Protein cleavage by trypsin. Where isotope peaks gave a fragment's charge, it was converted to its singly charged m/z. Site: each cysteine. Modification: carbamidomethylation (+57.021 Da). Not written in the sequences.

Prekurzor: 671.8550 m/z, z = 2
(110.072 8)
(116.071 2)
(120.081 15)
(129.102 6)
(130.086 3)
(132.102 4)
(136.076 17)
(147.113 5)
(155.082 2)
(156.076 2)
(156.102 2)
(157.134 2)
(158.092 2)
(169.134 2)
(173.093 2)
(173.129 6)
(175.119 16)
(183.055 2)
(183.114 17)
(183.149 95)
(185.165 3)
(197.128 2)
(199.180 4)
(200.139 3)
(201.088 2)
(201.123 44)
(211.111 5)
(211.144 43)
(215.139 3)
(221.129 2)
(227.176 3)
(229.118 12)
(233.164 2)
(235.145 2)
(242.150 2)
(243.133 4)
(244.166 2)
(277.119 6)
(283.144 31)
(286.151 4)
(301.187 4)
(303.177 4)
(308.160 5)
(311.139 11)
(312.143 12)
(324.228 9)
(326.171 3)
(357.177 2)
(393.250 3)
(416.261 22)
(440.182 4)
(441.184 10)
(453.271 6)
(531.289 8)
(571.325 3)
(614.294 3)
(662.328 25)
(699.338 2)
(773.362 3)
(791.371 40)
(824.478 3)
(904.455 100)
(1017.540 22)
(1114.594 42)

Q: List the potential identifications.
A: {"EVPILEMDLQR": 0.99}

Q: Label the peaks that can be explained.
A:
y1-NH3+	158.092
VP-CO internal	169.134
y1+	175.119
PI-CO internal	183.149
VP internal	197.128
IL-CO internal	199.180
a2+	201.123
PI internal	211.144
LE-CO internal	215.139
IL internal	227.176
b2+	229.118
LQ internal	242.150
LE internal	243.133
y2-NH3+	286.151
y2+	303.177
b3-H2O+	308.160
PIL internal	324.228
b3+	326.171
DLQ internal	357.177
y3+	416.261
PILE internal	453.271
y4+	531.289
y5+	662.328
PILEMD internal	699.338
y6-H2O+	773.362
y6+	791.371
y7+	904.455
y8+	1017.540
y9+	1114.594

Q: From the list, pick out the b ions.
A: b2 and b3.

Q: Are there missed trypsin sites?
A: Missed cleavages: none.

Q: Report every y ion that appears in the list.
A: y1, y2, y3, y4, y5, y6, y7, y8 and y9.